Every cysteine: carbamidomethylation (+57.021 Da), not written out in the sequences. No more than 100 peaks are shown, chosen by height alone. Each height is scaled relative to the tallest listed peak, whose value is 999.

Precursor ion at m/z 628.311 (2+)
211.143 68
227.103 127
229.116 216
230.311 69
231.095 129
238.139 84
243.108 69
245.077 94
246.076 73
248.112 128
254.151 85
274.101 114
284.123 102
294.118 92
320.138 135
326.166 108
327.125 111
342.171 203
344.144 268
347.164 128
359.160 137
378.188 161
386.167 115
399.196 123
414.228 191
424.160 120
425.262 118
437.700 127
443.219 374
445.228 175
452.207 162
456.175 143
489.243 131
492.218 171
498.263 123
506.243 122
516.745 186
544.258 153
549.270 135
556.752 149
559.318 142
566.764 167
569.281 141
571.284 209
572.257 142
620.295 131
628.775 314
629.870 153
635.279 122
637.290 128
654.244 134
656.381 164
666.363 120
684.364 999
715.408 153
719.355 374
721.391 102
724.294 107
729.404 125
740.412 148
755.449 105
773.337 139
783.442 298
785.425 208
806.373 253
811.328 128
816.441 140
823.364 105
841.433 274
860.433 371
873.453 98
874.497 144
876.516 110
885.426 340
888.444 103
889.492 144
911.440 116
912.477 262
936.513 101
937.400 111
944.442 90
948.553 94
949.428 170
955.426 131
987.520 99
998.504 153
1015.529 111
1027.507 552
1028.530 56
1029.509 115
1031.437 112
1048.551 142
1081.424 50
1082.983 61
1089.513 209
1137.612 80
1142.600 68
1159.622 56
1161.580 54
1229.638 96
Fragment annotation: y3 +HSV = 342.171, y4 +T = 443.219, y5 +Q = 571.284, y6 +L = 684.364, y7 +V = 783.442, y8 +E = 912.477, y9 +D = 1027.507, b2 +DL = 229.116, b3 +D = 344.144, b5 +EV = 572.257, y6-H2O = 666.363, a5 = 544.258
Sequence: DLDEVLQTHSV (confident)
Modified residues: none | Elemental formula: C53H86N14O21 | Monoisotopic mass: 1254.6092 Da | Matched intensity: 24% | From protein: Ribosome maturation protein SBDS (Sbds, P70122) | Protein's organism: Mus musculus | Termini: one end was not made by the enzyme

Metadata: Sample species: Mus musculus. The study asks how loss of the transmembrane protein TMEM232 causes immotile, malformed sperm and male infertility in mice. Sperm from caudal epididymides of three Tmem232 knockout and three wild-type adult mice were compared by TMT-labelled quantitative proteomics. Sample conditions: material: sperm from caudal epididymis; time: 8 weeks old; multiplexed genotypes: Tmem232 knockout and wild type. The protease used was trypsin. The peptides were measured on timsTOF Pro. Multiply charged fragments may be listed at their singly charged m/z, since the data were charge-deconvoluted.